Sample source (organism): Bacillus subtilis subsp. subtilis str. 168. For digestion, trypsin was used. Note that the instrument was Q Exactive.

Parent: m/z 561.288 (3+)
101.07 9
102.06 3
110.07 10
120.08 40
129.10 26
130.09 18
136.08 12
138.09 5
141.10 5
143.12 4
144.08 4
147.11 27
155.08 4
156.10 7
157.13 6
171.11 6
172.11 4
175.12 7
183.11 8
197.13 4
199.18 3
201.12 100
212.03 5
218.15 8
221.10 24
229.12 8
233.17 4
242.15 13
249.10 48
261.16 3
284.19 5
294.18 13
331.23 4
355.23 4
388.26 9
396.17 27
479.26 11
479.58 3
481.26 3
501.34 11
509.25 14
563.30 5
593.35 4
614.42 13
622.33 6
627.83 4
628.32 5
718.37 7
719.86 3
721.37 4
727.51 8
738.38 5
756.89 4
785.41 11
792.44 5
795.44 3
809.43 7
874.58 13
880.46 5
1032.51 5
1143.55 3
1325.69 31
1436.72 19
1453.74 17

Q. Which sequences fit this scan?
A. DIQAEVDRYIGQFK
Confidence in the match: very high, 99%

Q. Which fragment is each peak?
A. imm Q (101.07), imm E (102.06), imm F (120.08), y1-H2O (129.10), y1-NH3 (130.09), imm Y (136.08), int IG-CO (143.12), y1 (147.11), int IG (171.11), a2 (201.12), b2 (229.12), int IQ (242.15), y2 (294.18), y4 (479.26), y9^2+ (563.30), y10^2+ (627.83), y12-H2O^2+ (718.37), y6-NH3 (738.38), y11 (1325.69), y12-NH3 (1436.72), y12 (1453.74)

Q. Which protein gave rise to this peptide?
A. Uncharacterized protein YpjD (ypjD, P42979), residues 8 to 21.

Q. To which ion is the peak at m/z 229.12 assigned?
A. m/z: 229.12 | Ion: b2 | Description: the first 2 residues (DI), charge 1+